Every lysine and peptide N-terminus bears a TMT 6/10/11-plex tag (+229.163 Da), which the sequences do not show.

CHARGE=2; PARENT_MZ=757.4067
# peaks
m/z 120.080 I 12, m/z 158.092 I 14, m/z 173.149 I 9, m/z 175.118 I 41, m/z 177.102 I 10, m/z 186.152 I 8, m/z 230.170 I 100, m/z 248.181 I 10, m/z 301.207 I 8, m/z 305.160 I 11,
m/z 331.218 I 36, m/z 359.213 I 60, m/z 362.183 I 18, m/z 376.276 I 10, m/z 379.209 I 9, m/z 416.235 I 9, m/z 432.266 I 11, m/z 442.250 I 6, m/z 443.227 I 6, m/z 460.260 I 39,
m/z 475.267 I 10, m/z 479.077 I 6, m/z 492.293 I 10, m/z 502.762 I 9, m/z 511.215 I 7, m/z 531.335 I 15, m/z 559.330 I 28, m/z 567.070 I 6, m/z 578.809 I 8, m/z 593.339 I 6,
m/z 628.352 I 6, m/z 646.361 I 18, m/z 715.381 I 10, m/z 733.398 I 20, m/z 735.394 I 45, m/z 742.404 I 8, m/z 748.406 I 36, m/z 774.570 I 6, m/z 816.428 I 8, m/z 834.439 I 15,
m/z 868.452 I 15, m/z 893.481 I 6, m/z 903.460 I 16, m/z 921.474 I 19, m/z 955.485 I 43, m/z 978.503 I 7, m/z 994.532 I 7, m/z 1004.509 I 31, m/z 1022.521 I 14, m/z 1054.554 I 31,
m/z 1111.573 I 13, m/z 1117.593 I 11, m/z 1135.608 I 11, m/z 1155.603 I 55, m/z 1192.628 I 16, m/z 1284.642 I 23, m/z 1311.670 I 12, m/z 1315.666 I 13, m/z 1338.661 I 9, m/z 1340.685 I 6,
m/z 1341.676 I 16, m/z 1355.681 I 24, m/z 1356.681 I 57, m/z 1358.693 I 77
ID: ETVSSTSTLGFR
Certainty: firm, 99%
Modifications: only the fixed ones; Theoretical neutral mass: 1512.7987 Da; Share of listed intensity explained: 66%; Bonds covered: 11 of 11; From protein: Kinase (ITPKC, A0A8C0S6B2); Residues: 518-529; Measured neutral mass: 1512.799 Da; Stretches of unproven order: none
Annotation:
- 120.080: imm(F)
- 158.092: y1-NH3
- 175.118: y1
- 230.170: cleaved tag
- 305.160: y2-NH3
- 331.218: a1
- 359.213: b1
- 362.183: y3-NH3
- 379.209: y3
- 432.266: a2
- 442.250: b2-H2O
- 460.260: b2
- 475.267: y4-NH3
- 492.293: y4
- 531.335: a3
- 559.330: b3
- 593.339: y5
- 628.352: b4-H2O
- 646.361: b4
- 715.381: b5-H2O
- 733.398: b5
- 748.406: precursor-H2O++
- 816.428: b6-H2O
- 834.439: b6
- 868.452: y8
- 893.481: a7
- 903.460: b7-H2O
- 921.474: b7
- 955.485: y9
- 994.532: a8
- 1004.509: b8-H2O
- 1022.521: b8
- 1054.554: y10
- 1117.593: b9-H2O
- 1135.608: b9
- 1155.603: y11
- 1192.628: b10

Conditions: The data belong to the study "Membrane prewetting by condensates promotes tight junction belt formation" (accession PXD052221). The biological source of the sample is Canis lupus familiaris. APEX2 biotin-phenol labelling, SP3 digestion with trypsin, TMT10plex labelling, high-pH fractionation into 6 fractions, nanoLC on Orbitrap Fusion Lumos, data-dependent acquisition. Conditions of this sample: strain: MDCK-II. enzyme=trypsin. MS used: Orbitrap Fusion Lumos.